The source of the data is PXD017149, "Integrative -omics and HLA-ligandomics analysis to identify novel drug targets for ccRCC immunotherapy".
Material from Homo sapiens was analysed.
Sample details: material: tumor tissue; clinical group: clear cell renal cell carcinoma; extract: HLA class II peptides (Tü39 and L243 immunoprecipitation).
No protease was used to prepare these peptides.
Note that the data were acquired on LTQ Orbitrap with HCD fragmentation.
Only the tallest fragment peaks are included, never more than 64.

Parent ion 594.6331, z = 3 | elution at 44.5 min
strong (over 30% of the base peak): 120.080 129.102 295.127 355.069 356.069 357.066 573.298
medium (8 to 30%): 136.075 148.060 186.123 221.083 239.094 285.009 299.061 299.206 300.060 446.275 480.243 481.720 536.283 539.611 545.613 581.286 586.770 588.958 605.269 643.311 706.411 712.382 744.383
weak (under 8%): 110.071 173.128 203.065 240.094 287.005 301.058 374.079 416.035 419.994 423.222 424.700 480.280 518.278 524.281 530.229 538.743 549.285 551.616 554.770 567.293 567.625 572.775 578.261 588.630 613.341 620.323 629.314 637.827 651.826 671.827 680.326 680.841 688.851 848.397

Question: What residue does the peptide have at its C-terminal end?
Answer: E, that is, glutamate.

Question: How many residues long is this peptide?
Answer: Peptide length = 15 residues.

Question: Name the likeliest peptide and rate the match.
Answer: ERAM[Oxidation]TKDNNLLGKFE
Probability: 0.99
Other possibilities: n/a

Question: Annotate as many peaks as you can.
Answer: immonium F 120.080, precursor-64^3 573.298, y(2) 295.127, y(4) 480.243, precursor-17^3 588.958, b(13)^2 744.383, y(1) 148.060, b(10)-17^2 586.770, internal LGKF 446.275, b(5) 605.269, b(11)-17^2 643.311, internal LGK 299.206, y(6) 706.411, b(8)^2 481.720, b(11)^2 651.826, b(9)^2 538.743, y(14)^3 551.616, b(9)-17^2 530.229, y(3) 423.222, precursor-18^3 588.630, b(12)-17^2 671.827, b(7)^2 424.700, b(7) 848.397